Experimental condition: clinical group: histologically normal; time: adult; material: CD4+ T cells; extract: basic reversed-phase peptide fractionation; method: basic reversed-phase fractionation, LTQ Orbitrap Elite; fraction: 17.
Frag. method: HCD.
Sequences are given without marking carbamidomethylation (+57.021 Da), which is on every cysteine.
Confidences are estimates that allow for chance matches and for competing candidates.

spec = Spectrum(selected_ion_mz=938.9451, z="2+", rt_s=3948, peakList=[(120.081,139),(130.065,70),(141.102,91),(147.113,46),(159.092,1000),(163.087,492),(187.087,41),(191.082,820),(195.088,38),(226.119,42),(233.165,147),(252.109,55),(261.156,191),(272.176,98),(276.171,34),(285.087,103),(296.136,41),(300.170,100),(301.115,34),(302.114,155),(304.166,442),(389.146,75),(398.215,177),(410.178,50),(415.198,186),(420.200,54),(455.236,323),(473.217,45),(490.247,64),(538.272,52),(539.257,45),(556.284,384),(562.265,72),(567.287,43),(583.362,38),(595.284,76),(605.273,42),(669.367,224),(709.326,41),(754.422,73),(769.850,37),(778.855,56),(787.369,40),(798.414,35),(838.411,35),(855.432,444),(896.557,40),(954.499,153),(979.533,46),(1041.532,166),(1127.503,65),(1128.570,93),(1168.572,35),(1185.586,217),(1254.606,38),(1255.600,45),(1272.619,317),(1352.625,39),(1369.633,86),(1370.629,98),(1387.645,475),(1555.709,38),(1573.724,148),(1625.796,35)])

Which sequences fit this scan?
(+43.01)-FLWDSGSSVGEITGHNK
Estimated confidence: 0.99

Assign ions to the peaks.
120.081,imm(F)
147.113,y1
159.092,imm(W)
163.087,a1
191.082,b1
195.088,internal GH
252.109,internal HN
261.156,y2
272.176,internal LW-CO
276.171,a2
296.136,internal TGH
300.170,internal LW
302.114,internal WD
304.166,b2
389.146,internal WDS
398.215,y3
410.178,internal TGHN
415.198,internal LWD
455.236,y4
490.247,b3
538.272,y5-H2O
539.257,y5-NH3
556.284,y5
605.273,b4
669.367,y6
778.855,y15-NH3^2
787.369,y15^2
798.414,y7
838.411,y8-NH3
855.432,y8
954.499,y9
1041.532,y10
1128.570,y11
1185.586,y12
1254.606,y13-H2O
1255.600,y13-NH3
1272.619,y13
1369.633,y14-H2O
1370.629,y14-NH3
1387.645,y14
1555.709,y15-H2O
1573.724,y15

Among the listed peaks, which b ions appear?
b1, b2, b3 and b4.

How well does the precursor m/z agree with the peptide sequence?
We calculate m/z 938.9448, so the error is +0.3 ppm.

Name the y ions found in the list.
y1, y2, y3, y4, y5, y6, y7, y8, y9, y10, y11, y12, y13, y14 and y15.